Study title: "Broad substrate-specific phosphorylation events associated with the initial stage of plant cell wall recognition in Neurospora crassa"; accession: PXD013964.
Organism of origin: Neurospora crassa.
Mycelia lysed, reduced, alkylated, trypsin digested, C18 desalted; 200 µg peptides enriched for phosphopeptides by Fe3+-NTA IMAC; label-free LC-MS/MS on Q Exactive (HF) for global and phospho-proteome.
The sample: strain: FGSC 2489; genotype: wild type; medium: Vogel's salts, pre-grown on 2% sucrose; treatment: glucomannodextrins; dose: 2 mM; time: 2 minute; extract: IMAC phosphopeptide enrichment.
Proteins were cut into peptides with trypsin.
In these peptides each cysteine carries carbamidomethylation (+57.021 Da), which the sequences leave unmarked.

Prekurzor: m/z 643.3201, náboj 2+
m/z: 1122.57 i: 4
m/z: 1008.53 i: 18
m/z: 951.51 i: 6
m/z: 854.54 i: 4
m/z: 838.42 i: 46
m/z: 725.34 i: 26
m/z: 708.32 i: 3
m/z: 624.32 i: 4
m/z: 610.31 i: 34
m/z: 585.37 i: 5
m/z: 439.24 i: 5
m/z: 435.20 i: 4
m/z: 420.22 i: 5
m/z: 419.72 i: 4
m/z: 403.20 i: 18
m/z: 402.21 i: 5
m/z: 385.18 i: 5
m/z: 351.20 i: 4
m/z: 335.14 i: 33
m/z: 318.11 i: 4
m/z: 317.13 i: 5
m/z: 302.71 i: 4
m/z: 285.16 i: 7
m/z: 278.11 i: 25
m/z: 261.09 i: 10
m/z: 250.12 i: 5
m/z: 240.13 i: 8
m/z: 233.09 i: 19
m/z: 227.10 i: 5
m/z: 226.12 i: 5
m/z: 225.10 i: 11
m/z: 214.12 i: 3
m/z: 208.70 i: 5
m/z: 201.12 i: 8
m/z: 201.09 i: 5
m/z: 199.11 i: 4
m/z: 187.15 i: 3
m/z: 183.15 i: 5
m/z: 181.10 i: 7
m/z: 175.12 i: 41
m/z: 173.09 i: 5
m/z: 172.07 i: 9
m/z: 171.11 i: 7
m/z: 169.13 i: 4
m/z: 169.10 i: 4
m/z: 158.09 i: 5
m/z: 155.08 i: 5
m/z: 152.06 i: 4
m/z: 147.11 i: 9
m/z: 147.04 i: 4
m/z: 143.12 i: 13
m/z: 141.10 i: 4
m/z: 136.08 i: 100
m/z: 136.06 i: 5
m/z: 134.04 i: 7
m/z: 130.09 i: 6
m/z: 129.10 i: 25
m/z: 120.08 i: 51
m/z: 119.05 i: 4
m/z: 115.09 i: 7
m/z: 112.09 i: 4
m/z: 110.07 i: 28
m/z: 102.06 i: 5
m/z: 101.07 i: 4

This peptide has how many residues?
It contains 10 residues.

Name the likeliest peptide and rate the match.
1. YNGIIDCFKR 0.99

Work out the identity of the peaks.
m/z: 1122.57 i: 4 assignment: y9
m/z: 1008.53 i: 18 assignment: y8
m/z: 951.51 i: 6 assignment: y7
m/z: 854.54 i: 4 assignment: ?
m/z: 838.42 i: 46 assignment: y6
m/z: 725.34 i: 26 assignment: y5
m/z: 708.32 i: 3 assignment: y5-17
m/z: 624.32 i: 4 assignment: ?
m/z: 610.31 i: 34 assignment: y4
m/z: 585.37 i: 5 assignment: ?
m/z: 439.24 i: 5 assignment: ?
m/z: 435.20 i: 4 assignment: ?
m/z: 420.22 i: 5 assignment: ?
m/z: 419.72 i: 4 assignment: y6^2
m/z: 403.20 i: 18 assignment: ?
m/z: 402.21 i: 5 assignment: ?
m/z: 385.18 i: 5 assignment: ?
m/z: 351.20 i: 4 assignment: ?
m/z: 335.14 i: 33 assignment: b3
m/z: 318.11 i: 4 assignment: b3-17
m/z: 317.13 i: 5 assignment: b3-18
m/z: 302.71 i: 4 assignment: ?
m/z: 285.16 i: 7 assignment: internal-NGI
m/z: 278.11 i: 25 assignment: b2
m/z: 261.09 i: 10 assignment: b2-17
m/z: 250.12 i: 5 assignment: a2
m/z: 240.13 i: 8 assignment: ?
m/z: 233.09 i: 19 assignment: ?
m/z: 227.10 i: 5 assignment: ?
m/z: 226.12 i: 5 assignment: ?
m/z: 225.10 i: 11 assignment: ?
m/z: 214.12 i: 3 assignment: ?
m/z: 208.70 i: 5 assignment: ?
m/z: 201.12 i: 8 assignment: ?
m/z: 201.09 i: 5 assignment: ?
m/z: 199.11 i: 4 assignment: ?
m/z: 187.15 i: 3 assignment: ?
m/z: 183.15 i: 5 assignment: ?
m/z: 181.10 i: 7 assignment: ?
m/z: 175.12 i: 41 assignment: y1
m/z: 173.09 i: 5 assignment: ?
m/z: 172.07 i: 9 assignment: internal-NG
m/z: 171.11 i: 7 assignment: internal-GI
m/z: 169.13 i: 4 assignment: ?
m/z: 169.10 i: 4 assignment: ?
m/z: 158.09 i: 5 assignment: y1-17
m/z: 155.08 i: 5 assignment: ?
m/z: 152.06 i: 4 assignment: ?
m/z: 147.11 i: 9 assignment: ?
m/z: 147.04 i: 4 assignment: ?
m/z: 143.12 i: 13 assignment: internal-GI-28
m/z: 141.10 i: 4 assignment: ?
m/z: 136.08 i: 100 assignment: Imm-Y
m/z: 136.06 i: 5 assignment: ?
m/z: 134.04 i: 7 assignment: ?
m/z: 130.09 i: 6 assignment: ?
m/z: 129.10 i: 25 assignment: ?
m/z: 120.08 i: 51 assignment: Imm-F
m/z: 119.05 i: 4 assignment: ?
m/z: 115.09 i: 7 assignment: ?
m/z: 112.09 i: 4 assignment: Imm-R-17
m/z: 110.07 i: 28 assignment: ?
m/z: 102.06 i: 5 assignment: ?
m/z: 101.07 i: 4 assignment: ?

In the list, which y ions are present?
y1, y4, y5, y6, y7, y8 and y9.